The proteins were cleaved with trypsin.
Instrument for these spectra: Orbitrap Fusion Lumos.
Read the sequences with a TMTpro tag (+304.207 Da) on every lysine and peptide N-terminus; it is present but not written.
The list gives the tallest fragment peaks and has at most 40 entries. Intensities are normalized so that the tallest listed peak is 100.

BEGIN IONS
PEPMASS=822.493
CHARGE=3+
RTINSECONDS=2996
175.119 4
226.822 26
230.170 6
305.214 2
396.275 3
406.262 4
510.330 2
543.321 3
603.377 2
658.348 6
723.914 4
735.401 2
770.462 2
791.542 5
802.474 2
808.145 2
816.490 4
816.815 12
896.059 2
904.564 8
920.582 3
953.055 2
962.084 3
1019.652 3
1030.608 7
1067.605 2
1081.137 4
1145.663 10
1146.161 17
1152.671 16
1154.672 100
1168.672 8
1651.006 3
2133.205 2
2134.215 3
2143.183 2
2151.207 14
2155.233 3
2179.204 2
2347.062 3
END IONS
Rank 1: THDNKLQ(deam)VEAIKR (prob. 0.65) / THDN(deam)KLQVEAIKR (prob. 0.35)
Observed mass: 2464.457 Da
What each peak is (first sequence): 175.119 y1, 305.214 whole tag, 396.275 y4 2+, 406.262 b1, 510.330 y6 2+, 543.321 b2, 603.377 y10 3+, 658.348 b3, 723.914 b7 2+, 791.542 y4, 816.490 parent-H2O 3+, 816.815 parent-NH3 3+, 896.059 y10-NH3 2+, 904.564 y10 2+, 920.582 y5, 962.084 y11 2+, 1019.652 y6, 1030.608 y12 2+